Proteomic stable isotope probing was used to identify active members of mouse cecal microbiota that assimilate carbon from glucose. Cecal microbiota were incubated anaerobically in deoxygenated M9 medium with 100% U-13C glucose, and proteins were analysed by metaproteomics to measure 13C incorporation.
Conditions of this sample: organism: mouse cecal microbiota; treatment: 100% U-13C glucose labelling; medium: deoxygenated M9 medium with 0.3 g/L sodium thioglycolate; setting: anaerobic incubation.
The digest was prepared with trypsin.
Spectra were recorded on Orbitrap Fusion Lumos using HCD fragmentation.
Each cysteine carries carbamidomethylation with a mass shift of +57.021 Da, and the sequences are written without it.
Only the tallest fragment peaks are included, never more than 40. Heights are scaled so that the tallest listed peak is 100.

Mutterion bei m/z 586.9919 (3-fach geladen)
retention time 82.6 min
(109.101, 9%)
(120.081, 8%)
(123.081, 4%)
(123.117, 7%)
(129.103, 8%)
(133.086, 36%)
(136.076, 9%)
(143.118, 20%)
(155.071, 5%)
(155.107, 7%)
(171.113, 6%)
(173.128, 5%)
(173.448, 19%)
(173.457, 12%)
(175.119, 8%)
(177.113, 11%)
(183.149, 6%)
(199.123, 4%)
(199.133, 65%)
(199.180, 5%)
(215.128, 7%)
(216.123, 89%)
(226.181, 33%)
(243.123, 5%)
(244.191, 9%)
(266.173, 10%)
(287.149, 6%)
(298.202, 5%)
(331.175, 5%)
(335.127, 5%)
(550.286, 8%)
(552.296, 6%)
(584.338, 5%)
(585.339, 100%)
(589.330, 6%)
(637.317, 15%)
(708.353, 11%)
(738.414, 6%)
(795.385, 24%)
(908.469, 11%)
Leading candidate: GIANPIATILSAAM[Oxidation]MLR
How sure: 45%
Other contenders: GIANPIATILSAAMM[Oxidation]LR, probability 45%
The site of the modification is ambiguous.
Measured neutral mass: 1757.954 Da
Fragment annotation (top candidate):
143.118,a2
171.113,b2
175.119,y1
637.317,y5
708.353,y6
738.414,b8
795.385,y7
908.469,y8